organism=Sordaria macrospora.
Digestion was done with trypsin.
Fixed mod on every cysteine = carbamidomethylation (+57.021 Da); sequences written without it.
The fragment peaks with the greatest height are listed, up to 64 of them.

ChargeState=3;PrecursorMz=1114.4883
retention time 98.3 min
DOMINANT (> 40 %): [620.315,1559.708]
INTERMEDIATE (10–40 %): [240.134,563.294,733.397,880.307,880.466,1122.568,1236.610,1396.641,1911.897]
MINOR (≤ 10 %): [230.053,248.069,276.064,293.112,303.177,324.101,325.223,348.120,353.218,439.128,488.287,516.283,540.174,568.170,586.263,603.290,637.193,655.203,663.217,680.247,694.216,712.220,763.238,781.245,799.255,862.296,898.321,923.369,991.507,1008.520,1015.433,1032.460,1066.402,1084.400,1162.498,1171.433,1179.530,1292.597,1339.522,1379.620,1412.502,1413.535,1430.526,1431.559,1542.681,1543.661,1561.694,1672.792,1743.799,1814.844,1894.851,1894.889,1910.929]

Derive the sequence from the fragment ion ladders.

Precursor at m/z 1114.4883 and 3+, hence neutral mass 3340.443 Da.

Reading from the C-terminal end, the y series starts at water plus a proton (19.018):
y2 303.177: +284.159 = possibly Q + R (order not shown)
y4 563.294: +260.117 = possibly L/I + M(+15.99), or P + Y (order not shown)
y5 620.315: +57.021 = G
y6 733.397: +113.082 = L/I
y7 880.466: +147.069 = F
y8 1008.520: +128.054 = Q
y9 1122.568: +114.048 = N
y10 1236.610: +114.042 = N
y11 1396.641: +160.031 = C(+57.02)
y12 1559.708: +163.067 = Y
y13 1672.792: +113.084 = L/I
Remainder from the last y ion to MH+: 1668.66 = an unassigned stretch

The b series is read from the N-terminus and starts from a proton (1.007):
b2 276.064: +275.057 = possibly C(+57.02) + D (order not shown)
b3 439.128: +163.064 = Y
b4 568.170: +129.042 = E
b5 655.203: +87.033 = S
b6 712.220: +57.017 = G
b7 799.255: +87.035 = S
b8 898.321: +99.066 = V
b9 1084.400: +186.079 = W
b10 1171.433: +87.033 = S
b12 1430.526: +259.093 = possibly C(+57.02) + V, or M + Q (order not shown)

From b 1430.526, y 1672.792 and the neutral mass: 239.14 = an unassigned stretch

Partial sequence: [275.057 Da]YESGSVWS[259.093 Da][239.14 Da]LYCNNQFLG[260.117 Da][284.159 Da]. Each L may be isoleucine.

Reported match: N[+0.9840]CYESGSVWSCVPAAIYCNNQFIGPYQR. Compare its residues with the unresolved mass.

The gap of 275.057 is N[+0.9840]C[+57.0215], calculated 275.058.
The gap of 259.093 is C[+57.0215]V, calculated 259.099.
The gap of 239.14 is PAA, calculated 239.127.
The gap of 260.117 is PY, calculated 260.116.
The gap of 284.159 is QR, calculated 284.160.
The whole peptide comes to 3340.438 Da, against 3340.443 measured.

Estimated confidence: 0.99
Peaks accounted for:
- y2, 303.177
- y4, 563.294
- y5, 620.315
- y6, 733.397
- y7, 880.466
- y8, 1008.520
- y9, 1122.568
- y10, 1236.610
- y11, 1396.641
- y12, 1559.708
- y13, 1672.792
- y15, 1814.844
- y16, 1911.897
- b2, 276.064
- b3, 439.128
- b4, 568.170
- b5, 655.203
- b6, 712.220
- b7, 799.255
- b8, 898.321
- b9, 1084.400
- b10, 1171.433
- b12, 1430.526
- y5-NH3, 603.290
- y8-NH3, 991.507
- y11-NH3, 1379.620
- y12-NH3, 1542.681
- y16-NH3, 1894.889
- b5-H2O, 637.193
- b6-H2O, 694.216
- b7-H2O, 781.245
- b8-H2O, 880.307
- b9-H2O, 1066.402
- a2, 248.069
- a4, 540.174
- PAA internal, 240.134
- YE internal, 293.112
- CY internal, 324.101
- PAAI internal, 353.218
- PAAIY internal, 516.283